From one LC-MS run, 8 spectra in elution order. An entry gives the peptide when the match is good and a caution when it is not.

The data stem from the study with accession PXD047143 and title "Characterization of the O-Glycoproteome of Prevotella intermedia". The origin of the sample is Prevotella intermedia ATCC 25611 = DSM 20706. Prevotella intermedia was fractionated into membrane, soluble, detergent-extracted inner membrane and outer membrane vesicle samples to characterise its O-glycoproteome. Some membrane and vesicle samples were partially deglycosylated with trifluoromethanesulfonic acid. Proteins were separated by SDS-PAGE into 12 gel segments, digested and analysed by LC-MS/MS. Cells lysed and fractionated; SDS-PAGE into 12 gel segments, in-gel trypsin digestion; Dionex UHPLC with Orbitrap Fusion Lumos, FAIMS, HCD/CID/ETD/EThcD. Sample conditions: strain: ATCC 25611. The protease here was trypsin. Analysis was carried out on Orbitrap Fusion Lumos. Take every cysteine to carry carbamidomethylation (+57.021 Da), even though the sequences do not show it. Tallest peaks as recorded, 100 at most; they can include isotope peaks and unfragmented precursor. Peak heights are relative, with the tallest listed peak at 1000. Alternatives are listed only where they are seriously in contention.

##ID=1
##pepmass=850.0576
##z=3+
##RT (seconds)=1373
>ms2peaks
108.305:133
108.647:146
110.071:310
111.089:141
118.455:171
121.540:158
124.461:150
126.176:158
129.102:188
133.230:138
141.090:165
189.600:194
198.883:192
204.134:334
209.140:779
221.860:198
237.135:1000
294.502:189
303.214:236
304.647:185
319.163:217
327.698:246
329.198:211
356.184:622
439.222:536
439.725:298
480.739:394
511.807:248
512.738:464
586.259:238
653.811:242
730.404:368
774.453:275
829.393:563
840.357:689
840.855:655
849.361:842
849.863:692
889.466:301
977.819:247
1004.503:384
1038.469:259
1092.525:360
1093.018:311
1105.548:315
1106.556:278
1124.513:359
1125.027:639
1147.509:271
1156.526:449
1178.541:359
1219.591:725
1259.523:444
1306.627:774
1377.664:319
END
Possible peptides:
* HVHVSGLM[+15.9949]M[+31.9898]MASNTDDTEQIRK (outside chance, 35%)
* HVHVSGLM[+15.9949]MM[+31.9898]ASNTDDTEQIRK (outside chance, 35%)
* HVHVSGLMM[+31.9898]M[+15.9949]ASNTDDTEQIRK (outside chance, 20%)
The fragments leave the site open.
Neutral mass: 2547.151 Da
What each peak is for the leading candidate: 110.071 [immonium H], 129.102 [y1-H2O], 209.140 [a2], 237.135 [b2], 303.214 [y2], 356.184 [b3-H2O], 439.222 [b8(2+)], 439.725 [b8(2+) 13C], 586.259 [b10(2+)], 653.811 [y11(2+)], 730.404 [b7], 774.453 [y6], 889.466 [y7], 1004.503 [y8], 1038.469 [y18(2+)], 1105.548 [y9], 1106.556 [y9 13C], 1147.509 [y20-H2O(2+)], 1156.526 [y20(2+)], 1178.541 [b11-CH4SO], 1219.591 [y10], 1306.627 [y11], 1377.664 [y12]

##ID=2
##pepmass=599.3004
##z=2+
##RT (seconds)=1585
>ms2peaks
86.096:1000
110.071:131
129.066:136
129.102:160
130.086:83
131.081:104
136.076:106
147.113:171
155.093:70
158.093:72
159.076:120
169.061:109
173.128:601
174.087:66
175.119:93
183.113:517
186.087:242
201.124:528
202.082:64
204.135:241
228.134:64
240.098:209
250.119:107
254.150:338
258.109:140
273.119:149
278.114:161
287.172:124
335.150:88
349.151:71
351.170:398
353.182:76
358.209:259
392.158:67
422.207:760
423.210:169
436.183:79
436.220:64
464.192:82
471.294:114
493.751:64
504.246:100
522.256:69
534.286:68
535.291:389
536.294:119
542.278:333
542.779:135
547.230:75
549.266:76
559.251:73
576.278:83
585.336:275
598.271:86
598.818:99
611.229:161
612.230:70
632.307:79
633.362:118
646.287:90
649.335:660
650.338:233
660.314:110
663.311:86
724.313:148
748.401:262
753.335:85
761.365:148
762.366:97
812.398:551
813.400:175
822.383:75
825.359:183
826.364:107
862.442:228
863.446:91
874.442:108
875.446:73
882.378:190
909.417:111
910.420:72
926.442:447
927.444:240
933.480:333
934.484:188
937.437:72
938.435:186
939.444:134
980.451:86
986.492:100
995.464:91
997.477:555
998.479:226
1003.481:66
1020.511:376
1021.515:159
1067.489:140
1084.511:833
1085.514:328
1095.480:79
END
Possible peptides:
* ISANYNIAM[+15.9949]GK (secure, 99%)
Mods: oxidation on M9
Molecular formula: C51H84N14O17S
Neutral mass: 1196.586 Da
Residues whose order the peaks leave open: none
What each peak is: 86.096 [immonium L/I], 129.102 [y1-H2O], 130.086 [y1-NH3], 131.081 [internal-SA-CO], 136.076 [immonium Y], 147.113 [y1], 158.093 [internal-AN-CO], 159.076 [internal-SA], 173.128 [a2], 183.113 [b2-H2O], 186.087 [internal-AN], 201.124 [b2], 204.135 [y2], 228.134 [internal-NI], 250.119 [internal-NY-CO], 254.150 [b3-H2O], 273.119 [internal-SAN], 278.114 [internal-NY], 287.172 [y3-CH4SO], 349.151 [internal-ANY], 351.170 [y3], 358.209 [y4-CH4SO], 392.158 [internal-NYN], 422.207 [y4], 423.210 [y4 13C], 436.183 [internal-SANY], 471.294 [y5-CH4SO], 535.291 [y5], 536.294 [y5 13C], 549.266 [b5], 585.336 [y6-CH4SO], 632.307 [y6-NH3], 646.287 [b6-NH3], 649.335 [y6], 650.338 [y6 13C], 663.311 [b6], 748.401 [y7-CH4SO], 812.398 [y7], 813.400 [y7 13C], 862.442 [y8-CH4SO], 863.446 [y8-CH4SO 13C], 909.417 [y8-NH3], 910.420 [y8-NH3 13C], 926.442 [y8], 927.444 [y8 13C], 933.480 [y9-CH4SO], 934.484 [y9-CH4SO 13C], 980.451 [y9-NH3], 997.477 [y9], 998.479 [y9 13C], 1020.511 [y10-CH4SO], 1021.515 [y10-CH4SO 13C], 1067.489 [y10-NH3], 1084.511 [y10], 1085.514 [y10 13C]

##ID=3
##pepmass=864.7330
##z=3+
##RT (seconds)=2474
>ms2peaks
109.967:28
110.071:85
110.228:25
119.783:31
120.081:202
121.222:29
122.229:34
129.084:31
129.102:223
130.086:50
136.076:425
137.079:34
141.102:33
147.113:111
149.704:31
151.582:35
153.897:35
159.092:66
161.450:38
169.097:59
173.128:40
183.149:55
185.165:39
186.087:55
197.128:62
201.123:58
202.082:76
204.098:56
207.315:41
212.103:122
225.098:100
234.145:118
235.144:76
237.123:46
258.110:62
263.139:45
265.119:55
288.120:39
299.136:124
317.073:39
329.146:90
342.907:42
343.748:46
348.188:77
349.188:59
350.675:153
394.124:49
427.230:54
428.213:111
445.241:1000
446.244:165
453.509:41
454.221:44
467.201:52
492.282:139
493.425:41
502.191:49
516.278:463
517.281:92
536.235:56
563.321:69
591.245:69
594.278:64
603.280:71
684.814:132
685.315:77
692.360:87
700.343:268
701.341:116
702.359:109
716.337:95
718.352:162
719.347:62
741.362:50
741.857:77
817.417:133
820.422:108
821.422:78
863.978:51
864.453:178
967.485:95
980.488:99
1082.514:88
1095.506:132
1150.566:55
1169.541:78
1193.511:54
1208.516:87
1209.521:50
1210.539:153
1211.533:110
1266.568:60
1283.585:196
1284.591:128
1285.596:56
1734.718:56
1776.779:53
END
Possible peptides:
* KTYVAEQFDSNVDDYVW[+15.9949]APNSK (favoured, 75%)
Neutral mass: 2591.177 Da
What each peak is: 120.081 [immonium F], 129.102 [y1-H2O], 130.086 [y1-NH3], 136.076 [immonium Y], 137.079 [immonium Y 13C], 141.102 [internal-AP-CO], 147.113 [y1], 159.092 [immonium W], 169.097 [internal-AP], 202.082 [internal-SN], 212.103 [internal-PN], 234.145 [y2], 235.144 [internal-YV-CO], 237.123 [internal-TY-CO], 258.110 [internal-EQ], 263.139 [internal-YV], 265.119 [internal-TY], 299.136 [internal-PNS], 329.146 [internal-AEQ], 348.188 [y3], 350.675 [y6-H2O(2+)], 394.124 [internal-DDY], 427.230 [y4-H2O], 428.213 [y4-NH3], 445.241 [y4], 446.244 [y4 13C], 492.282 [b4], 516.278 [y5], 517.281 [y5 13C], 563.321 [b5], 692.360 [b6], 700.343 [y6-H2O], 701.341 [y6-H2O 13C], 718.352 [y6], 817.417 [y7], 820.422 [b7], 821.422 [b7 13C], 967.485 [b8], 980.488 [y8], 1082.514 [b9], 1095.506 [y9], 1169.541 [b10], 1193.511 [y10-NH3], 1210.539 [y10], 1211.533 [y10 13C], 1266.568 [b11-NH3], 1283.585 [b11], 1284.591 [b11 13C], 1285.596 [b11 13C2]

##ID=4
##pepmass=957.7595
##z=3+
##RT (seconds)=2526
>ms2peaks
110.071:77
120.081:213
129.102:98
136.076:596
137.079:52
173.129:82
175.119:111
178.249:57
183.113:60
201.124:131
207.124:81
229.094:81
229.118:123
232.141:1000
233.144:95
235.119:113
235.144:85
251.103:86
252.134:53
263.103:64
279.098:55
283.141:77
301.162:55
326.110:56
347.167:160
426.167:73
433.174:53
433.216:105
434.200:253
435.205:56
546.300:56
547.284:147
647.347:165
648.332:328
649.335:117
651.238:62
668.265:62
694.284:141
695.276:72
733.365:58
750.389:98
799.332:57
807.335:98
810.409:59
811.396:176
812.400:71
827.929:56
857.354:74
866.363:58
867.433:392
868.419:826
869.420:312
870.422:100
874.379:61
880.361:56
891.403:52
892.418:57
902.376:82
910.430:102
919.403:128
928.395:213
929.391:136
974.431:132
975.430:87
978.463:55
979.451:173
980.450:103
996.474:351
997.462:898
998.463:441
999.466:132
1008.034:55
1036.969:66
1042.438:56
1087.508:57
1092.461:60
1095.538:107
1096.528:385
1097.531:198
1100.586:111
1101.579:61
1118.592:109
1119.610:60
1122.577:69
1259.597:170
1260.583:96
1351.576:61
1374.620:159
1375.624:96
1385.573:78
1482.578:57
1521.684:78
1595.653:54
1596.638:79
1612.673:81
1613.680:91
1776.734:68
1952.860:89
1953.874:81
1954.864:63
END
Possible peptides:
* LDNNNNPHPNGYFDYVEGYTISN[+0.9840]GR (secure, 99%)
Mods: deamidation on N23
Molecular formula: C125H175N35O44
Neutral mass: 2870.257 Da
Residues whose order the peaks leave open: L1-D2, N3-H8, P9-Y12
What each peak is: 110.071 [immonium H], 120.081 [immonium F], 136.076 [immonium Y], 137.079 [immonium Y 13C], 175.119 [y1], 201.124 [a2], 207.124 [internal-PH-CO], 229.094 [internal-NN], 229.118 [b2], 232.141 [y2], 233.144 [y2 13C], 235.119 [internal-PH], 251.103 [internal-DY-CO], 263.103 [internal-FD], 279.098 [internal-DY], 347.167 [y3], 426.167 [internal-YFD], 434.200 [y4], 435.205 [y4 13C], 547.284 [y5], 648.332 [y6], 649.335 [y6 13C], 668.265 [b6-NH3], 694.284 [internal-PNGYFD], 811.396 [y7], 812.400 [y7 13C], 868.419 [y8], 869.420 [y8 13C], 870.422 [y8 13C2], 891.403 [a8], 902.376 [b8-NH3], 919.403 [b8], 979.451 [y9-H2O], 980.450 [y9-H2O 13C], 997.462 [y9], 998.463 [y9 13C], 999.466 [y9 13C2], 1096.528 [y10], 1097.531 [y10 13C], 1259.597 [y11], 1374.620 [y12], 1375.624 [y12 13C], 1521.684 [y13], 1595.653 [b14-NH3], 1612.673 [b14], 1613.680 [b14 13C], 1952.860 [y17], 1953.874 [y17 13C], 1954.864 [y17 13C2]

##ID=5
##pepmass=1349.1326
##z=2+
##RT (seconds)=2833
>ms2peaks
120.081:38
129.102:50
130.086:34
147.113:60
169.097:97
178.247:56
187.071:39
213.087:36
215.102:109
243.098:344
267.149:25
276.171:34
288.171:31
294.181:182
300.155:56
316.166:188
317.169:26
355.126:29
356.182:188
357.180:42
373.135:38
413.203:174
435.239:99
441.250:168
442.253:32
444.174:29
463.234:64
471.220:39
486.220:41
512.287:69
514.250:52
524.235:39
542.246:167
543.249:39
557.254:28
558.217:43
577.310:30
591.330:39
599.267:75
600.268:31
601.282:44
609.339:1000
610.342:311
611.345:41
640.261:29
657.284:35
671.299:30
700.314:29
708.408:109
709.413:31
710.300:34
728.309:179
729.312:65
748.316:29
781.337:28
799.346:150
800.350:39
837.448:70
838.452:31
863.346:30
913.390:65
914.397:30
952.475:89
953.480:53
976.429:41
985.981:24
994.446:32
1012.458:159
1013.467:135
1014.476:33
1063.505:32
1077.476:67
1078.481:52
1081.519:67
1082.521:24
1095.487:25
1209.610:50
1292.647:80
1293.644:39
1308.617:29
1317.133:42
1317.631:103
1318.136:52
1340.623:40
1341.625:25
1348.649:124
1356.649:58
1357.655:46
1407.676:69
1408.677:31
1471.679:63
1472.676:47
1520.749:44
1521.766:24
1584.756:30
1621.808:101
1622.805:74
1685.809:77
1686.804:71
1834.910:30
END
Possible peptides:
* [+26.0157]-SELGEGEANVTLDM[+15.9949]KEDEVPAFFK (probable, 90%)
Mods: an acetaldehyde adduct on the N-terminus and oxidation on M14
Neutral mass: 2696.251 Da
Residues whose order the peaks leave open: S1-E2
What each peak is: 120.081 [immonium F], 129.102 [y1-H2O], 130.086 [y1-NH3], 147.113 [y1], 169.097 [internal-PA], 187.071 [internal-GE], 215.102 [a2], 243.098 [b2], 276.171 [y2-H2O], 294.181 [y2], 300.155 [internal-ELG], 316.166 [internal-PAF], 317.169 [internal-PAF 13C], 356.182 [b3], 373.135 [internal-GEGE], 413.203 [b4], 441.250 [y3], 442.253 [y3 13C], 463.234 [internal-PAFF], 512.287 [y4], 514.250 [a5], 524.235 [b5-H2O], 542.246 [b5], 543.249 [b5 13C], 599.267 [b6], 600.268 [b6 13C], 609.339 [y5], 610.342 [y5 13C], 611.345 [y5 13C2], 700.314 [a7], 708.408 [y6], 709.413 [y6 13C], 710.300 [b7-H2O], 728.309 [b7], 729.312 [b7 13C], 781.337 [b8-H2O], 799.346 [b8], 800.350 [b8 13C], 837.448 [y7], 838.452 [y7 13C], 913.390 [b9], 914.397 [b9 13C], 952.475 [y8], 953.480 [y8 13C], 994.446 [b10-H2O], 1012.458 [b10], 1013.467 [b10 13C], 1014.476 [b10 13C2], 1063.505 [y9-H2O], 1081.519 [y9], 1082.521 [y9 13C], 1095.487 [b11-H2O], 1209.610 [y10], 1292.647 [y11-CH4SO], 1293.644 [y11-CH4SO 13C], 1317.133 [precursor-CH4SO(2+)], 1317.631 [precursor-CH4SO(2+) 13C], 1318.136 [precursor-CH4SO(2+) 13C2], 1340.623 [precursor-NH3(2+)], 1356.649 [y11], 1357.655 [y11 13C], 1407.676 [y12-CH4SO], 1408.677 [y12-CH4SO 13C], 1471.679 [y12], 1472.676 [y12 13C], 1584.756 [y13], 1621.808 [y14-CH4SO], 1622.805 [y14-CH4SO 13C], 1685.809 [y14], 1686.804 [y14 13C], 1834.910 [y16-CH4SO]

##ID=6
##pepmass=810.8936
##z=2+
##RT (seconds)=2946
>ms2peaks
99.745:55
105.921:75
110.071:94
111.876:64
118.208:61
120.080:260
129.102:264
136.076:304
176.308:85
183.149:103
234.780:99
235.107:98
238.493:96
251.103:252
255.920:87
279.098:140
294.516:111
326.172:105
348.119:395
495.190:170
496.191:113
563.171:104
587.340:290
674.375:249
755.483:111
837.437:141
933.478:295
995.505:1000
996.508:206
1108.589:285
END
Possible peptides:
* N[+0.9840]YSFIGTYSPTELK (probable, 90%)
Mods: deamidation on N1
Molecular formula: C75H109N15O25
Neutral mass: 1619.773 Da
Residues whose order the peaks leave open: N1-Y2, S3-F4, G6-T7, P10-K14
What each peak is: 120.080 [immonium F], 129.102 [y1-H2O], 136.076 [immonium Y], 235.107 [internal-SF], 251.103 [a2], 279.098 [b2], 348.119 [b3-H2O], 495.190 [b4-H2O], 496.191 [b4-H2O 13C], 587.340 [y5], 674.375 [y6], 837.437 [y7], 995.505 [y9], 996.508 [y9 13C], 1108.589 [y10]

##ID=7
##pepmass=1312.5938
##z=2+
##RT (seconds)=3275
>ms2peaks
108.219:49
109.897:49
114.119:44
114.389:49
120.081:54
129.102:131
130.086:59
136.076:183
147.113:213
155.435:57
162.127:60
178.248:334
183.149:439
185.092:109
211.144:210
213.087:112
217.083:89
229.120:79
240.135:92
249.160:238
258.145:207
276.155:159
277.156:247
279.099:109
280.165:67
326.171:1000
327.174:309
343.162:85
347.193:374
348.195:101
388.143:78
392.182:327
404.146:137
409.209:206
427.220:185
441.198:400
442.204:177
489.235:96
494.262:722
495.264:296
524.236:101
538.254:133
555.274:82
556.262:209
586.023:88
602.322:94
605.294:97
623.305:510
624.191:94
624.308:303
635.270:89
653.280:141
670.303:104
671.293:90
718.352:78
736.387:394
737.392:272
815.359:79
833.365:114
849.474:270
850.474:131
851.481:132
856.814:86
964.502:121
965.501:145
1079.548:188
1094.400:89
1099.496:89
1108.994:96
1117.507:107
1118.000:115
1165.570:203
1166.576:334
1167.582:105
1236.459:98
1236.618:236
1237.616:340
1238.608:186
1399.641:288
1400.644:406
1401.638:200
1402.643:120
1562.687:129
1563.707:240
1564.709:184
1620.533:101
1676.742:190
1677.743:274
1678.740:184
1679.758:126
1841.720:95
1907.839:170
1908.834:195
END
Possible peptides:
* QYDPLDTENYM[+15.9949]ASNDLLEFAEK picked at isotope +2 (favoured, 80%)
* QYDPLDTEN[+0.9840]YM[+15.9949]ASNDLLEFAEK picked at isotope +1 (outside chance, 10%)
A deamidated peptide is hard to tell from a heavier isotope of the unmodified one.
Organism: Prevotella intermedia
Neutral mass: 2623.173 Da (M+2 peak)
What each peak is for the leading candidate: 120.081 [immonium F], 129.102 [y1-H2O], 130.086 [y1-NH3], 136.076 [immonium Y], 147.113 [y1], 258.145 [y2-H2O], 276.155 [y2], 326.171 [internal-DPL], 327.174 [internal-DPL 13C], 343.162 [internal-NDL], 347.193 [y3], 348.195 [y3 13C], 427.220 [internal-PLDT], 441.198 [internal-DPLD], 442.204 [internal-DPLD 13C], 489.235 [internal-YDPL], 494.262 [y4], 495.264 [y4 13C], 556.262 [internal-PLDTE], 605.294 [y5-H2O], 623.305 [y5], 624.308 [y5 13C], 670.303 [internal-PLDTEN], 736.387 [y6], 737.392 [y6 13C], 815.359 [b7-H2O], 833.365 [b7], 849.474 [y7], 850.474 [y7 13C], 851.481 [y7 13C2], 964.502 [y8], 965.501 [y8 13C], 1099.496 [y19-H2O(2+)], 1165.570 [y10], 1166.576 [y10 13C], 1167.582 [y10 13C2], 1236.618 [y11], 1237.616 [y11 13C]

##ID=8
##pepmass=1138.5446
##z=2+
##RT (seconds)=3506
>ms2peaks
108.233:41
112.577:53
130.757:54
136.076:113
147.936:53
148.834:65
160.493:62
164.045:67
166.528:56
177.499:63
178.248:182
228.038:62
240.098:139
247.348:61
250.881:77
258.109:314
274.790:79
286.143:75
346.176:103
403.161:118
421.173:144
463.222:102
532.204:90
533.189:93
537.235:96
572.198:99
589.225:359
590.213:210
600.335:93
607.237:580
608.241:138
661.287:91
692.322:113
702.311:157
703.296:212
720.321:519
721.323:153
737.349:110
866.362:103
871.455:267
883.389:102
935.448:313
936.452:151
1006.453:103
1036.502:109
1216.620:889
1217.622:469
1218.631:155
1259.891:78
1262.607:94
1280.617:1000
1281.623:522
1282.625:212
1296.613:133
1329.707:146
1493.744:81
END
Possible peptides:
* [+42.0106]-TNYEGLYIPFTPTSIM[+15.9949]DGAK (favoured, 80%)
Neutral mass: 2275.075 Da
What each peak is: 136.076 [immonium Y], 240.098 [b2-H2O], 258.109 [b2], 346.176 [internal-PFT], 403.161 [b3-H2O], 421.173 [b3], 463.222 [internal-YEGL], 532.204 [b4-H2O], 533.189 [b4-NH3], 537.235 [y5], 589.225 [b5-H2O], 590.213 [b5-NH3], 607.237 [b5], 608.241 [b5 13C], 661.287 [internal-PTSIM[+15.9949]D], 692.322 [a6], 702.311 [b6-H2O], 703.296 [b6-NH3], 720.321 [b6], 721.323 [b6 13C], 737.349 [y7], 866.362 [b7-NH3], 871.455 [y9-CH4SO], 883.389 [b7], 935.448 [y9], 936.452 [y9 13C], 1036.502 [y10], 1216.620 [y12-CH4SO], 1217.622 [y12-CH4SO 13C], 1218.631 [y12-CH4SO 13C2], 1262.607 [y12-H2O], 1280.617 [y12], 1281.623 [y12 13C], 1282.625 [y12 13C2], 1329.707 [y13-CH4SO]